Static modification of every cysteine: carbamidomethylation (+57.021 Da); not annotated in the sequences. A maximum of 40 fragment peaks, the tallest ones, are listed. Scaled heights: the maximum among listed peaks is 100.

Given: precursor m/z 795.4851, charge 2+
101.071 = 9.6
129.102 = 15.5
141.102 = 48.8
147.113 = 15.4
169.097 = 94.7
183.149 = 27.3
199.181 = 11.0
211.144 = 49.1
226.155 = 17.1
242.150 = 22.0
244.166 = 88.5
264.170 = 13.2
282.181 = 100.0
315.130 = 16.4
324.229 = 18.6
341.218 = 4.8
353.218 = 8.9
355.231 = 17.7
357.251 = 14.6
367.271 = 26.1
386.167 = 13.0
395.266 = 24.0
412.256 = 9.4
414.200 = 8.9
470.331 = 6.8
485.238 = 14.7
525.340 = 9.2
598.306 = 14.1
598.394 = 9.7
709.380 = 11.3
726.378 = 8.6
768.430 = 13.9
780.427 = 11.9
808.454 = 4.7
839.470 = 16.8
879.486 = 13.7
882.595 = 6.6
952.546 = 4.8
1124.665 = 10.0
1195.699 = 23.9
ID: APLIADQAVLQLLPK (near certain)
Chemical formula: C74H128N18O20 | Theoretical neutral mass: 1588.9552 Da | Precursor mass error: +0.3 ppm | Share of listed intensity explained: 85% | From protein: Neutral cholesterol ester hydrolase 1 (NCEH1, Q6PIU2) | Protein positions: 325-339 | Protein's organism: Homo sapiens | Stretches of unproven order: A1-P2, D6-Q7
Labelled peaks:
- 101.071: Imm-Q
- 129.102: y1-18
- 141.102: a2
- 147.113: y1
- 169.097: b2
- 183.149: int. PL-28
- 211.144: int. PL
- 226.155: y2-18
- 242.150: int. LQ
- 244.166: y2
- 264.170: b3-18
- 282.181: b3
- 315.130: int. ADQ
- 324.229: int. PLI
- 341.218: int. VLQ
- 357.251: y3
- 367.271: a4
- 386.167: int. ADQA
- 395.266: b4
- 412.256: int. QAVL
- 414.200: int. DQAV
- 470.331: y4
- 598.394: y5
- 709.380: b7
- 780.427: b8
- 879.486: b9
- 1124.665: y10
- 1195.699: y11

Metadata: Sampled organism(s): Homo sapiens. The study characterises protein phosphorylation changes in human primary macrophages infected with influenza A virus (H3N2 Udorn) for 6 hours, compared with uninfected cells. Digested lysates were fractionated by strong cation exchange, and the fractions were phosphopeptide-enriched and analysed by LC-MS/MS. Sample conditions: material: primary macrophages; treatment: influenza A virus infection (H3N2 Udorn); time: 6 h; extract: phosphopeptide enrichment (iron affinity); method: Q Exactive positive DDA top10 HCD, 110 min gradient. Fragmentation was carried out by HCD.